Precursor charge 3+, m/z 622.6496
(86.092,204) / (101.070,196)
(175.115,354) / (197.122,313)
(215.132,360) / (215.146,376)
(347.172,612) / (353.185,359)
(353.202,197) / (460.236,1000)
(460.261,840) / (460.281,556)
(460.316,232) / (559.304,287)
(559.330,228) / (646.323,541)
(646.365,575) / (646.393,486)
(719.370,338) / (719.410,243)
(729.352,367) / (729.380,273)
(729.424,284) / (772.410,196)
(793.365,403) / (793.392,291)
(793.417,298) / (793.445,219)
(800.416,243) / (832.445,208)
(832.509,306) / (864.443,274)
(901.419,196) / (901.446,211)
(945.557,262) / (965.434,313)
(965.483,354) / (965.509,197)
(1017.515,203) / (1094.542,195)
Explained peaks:
y1+ +R 175.115
y3+ +GD 347.172
y4+ +I 460.261
y5+ +V 559.330
y6+ +S 646.365
y7+ +M(ox) 793.392
y8+ +A 864.443
y9+ +T 965.483
y10+ +E 1094.542
b7+ 772.410
b8+ +E 901.419
b3-H2O+ 353.185
a2+ 215.146
immonium Q 101.070
Top hit: EIQSSNLETAM(ox)SVIGDR, 99%
Mods: oxidation on M11; Precursor error: +23.2 ppm; Intensity explained: 37%; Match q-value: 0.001; Measured neutral mass: 1864.927 Da; Order not fixed by the main ion series: E1-L7, G15-D16

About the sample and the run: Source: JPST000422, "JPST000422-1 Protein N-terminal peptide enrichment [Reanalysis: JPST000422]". Recorded for this sample: run type: fraction series; organism: Homo sapiens; strain: HEK293T; material: cells; extract: TrypN digest, SCX salt gradient fractionation; fraction: SCX fraction 17. enzyme=trypsin. The instrument in this experiment was Orbitrap Fusion Lumos.